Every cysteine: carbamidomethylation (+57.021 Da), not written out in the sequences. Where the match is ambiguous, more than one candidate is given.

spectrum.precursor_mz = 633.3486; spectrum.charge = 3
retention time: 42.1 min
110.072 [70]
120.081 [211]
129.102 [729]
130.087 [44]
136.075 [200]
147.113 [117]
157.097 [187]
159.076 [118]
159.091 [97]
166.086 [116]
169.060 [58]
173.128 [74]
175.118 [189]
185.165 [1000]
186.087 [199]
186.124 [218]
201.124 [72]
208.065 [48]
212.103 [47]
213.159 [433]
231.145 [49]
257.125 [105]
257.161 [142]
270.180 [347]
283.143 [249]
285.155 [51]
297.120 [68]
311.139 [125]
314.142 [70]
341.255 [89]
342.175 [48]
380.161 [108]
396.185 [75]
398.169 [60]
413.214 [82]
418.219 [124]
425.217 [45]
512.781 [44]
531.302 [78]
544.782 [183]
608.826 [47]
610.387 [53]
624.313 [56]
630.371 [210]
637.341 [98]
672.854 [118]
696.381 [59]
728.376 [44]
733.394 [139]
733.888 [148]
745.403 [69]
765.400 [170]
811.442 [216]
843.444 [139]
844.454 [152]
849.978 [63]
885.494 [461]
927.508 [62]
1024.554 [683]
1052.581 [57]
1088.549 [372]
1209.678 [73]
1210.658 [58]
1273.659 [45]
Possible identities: {"IVGVGQAGKPM[Oxidation]VDVIGWR": "confident"}
Mods: oxidation on M11 | Chemical formula: C85H140N24O23S | Theoretical neutral mass: 1897.0244 Da | Matched intensity: 56% | Bond coverage: 13 of 17 | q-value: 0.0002 | Precursor neutral mass: 1897.024 Da | Residues whose order the peaks leave open: I1-V2, G5-Q6, P10-M11, G16-W17
Peak identities: 185.165 (a2), 1024.554 (y9-CH4SO), 213.159 (b2), 1088.549 (y9), 270.180 (b3), 811.442 (y16-CH4SO(2+)), 630.371 (y5), 175.118 (y1), 544.782 (y9(2+)), 765.400 (y14(2+)), 844.454 (y7), 257.161 (int(AGK)), 733.394 (y14-CH4SO(2+)), 843.444 (y16(2+)), 418.219 (y3), 672.854 (y12(2+)), 257.125 (int(GQA)), 637.341 (y11(2+)), 159.091 (W immonium), 531.302 (y4), 1209.678 (y11-CH4SO), 314.142 (int(GQAG)), 745.403 (y6), 927.508 (y8-CH4SO), 285.155 (int(VGQ)), 342.175 (int(GVGQ)), 608.826 (y10(2+)), 1273.659 (y11), 512.781 (y9-CH4SO(2+)), 728.376 (y6-NH3)

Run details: Digestion was done with trypsin. Instrument: Q Exactive; fragmentation: HCD.